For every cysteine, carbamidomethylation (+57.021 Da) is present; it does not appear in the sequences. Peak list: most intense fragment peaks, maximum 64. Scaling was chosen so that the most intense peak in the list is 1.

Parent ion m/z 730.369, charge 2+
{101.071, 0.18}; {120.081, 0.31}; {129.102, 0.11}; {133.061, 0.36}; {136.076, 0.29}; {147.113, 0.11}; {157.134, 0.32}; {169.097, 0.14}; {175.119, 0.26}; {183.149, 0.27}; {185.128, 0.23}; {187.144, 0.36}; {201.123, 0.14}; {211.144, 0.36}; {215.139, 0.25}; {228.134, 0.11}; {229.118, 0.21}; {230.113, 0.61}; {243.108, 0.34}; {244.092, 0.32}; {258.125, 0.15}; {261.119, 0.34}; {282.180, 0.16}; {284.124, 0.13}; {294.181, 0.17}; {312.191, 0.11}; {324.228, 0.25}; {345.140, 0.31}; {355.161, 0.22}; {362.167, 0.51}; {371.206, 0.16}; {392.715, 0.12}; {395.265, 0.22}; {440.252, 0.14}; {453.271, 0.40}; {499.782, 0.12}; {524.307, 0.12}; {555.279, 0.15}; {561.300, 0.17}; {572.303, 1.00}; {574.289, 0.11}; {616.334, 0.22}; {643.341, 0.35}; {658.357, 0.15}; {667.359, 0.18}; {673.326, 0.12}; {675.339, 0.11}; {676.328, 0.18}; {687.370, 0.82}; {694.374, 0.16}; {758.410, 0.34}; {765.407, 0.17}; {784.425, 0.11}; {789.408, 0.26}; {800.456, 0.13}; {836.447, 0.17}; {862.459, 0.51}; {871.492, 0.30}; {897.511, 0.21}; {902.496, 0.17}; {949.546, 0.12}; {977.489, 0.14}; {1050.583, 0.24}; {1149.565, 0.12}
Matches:
1. IDAEELLDSAIN[+0.9840]R [75%]
Ion assignments: y1 (175.119), a2 (201.123), b2 (229.118), y5 (561.300), y6 (676.328), y7 (789.408), y8 (902.496)

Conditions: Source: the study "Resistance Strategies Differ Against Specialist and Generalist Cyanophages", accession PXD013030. Recorded for this sample: organism: Synechococcus; treatment: uninfected. The protease here was trypsin. The mass spectrometer used was Q Exactive, with HCD as the fragmentation method.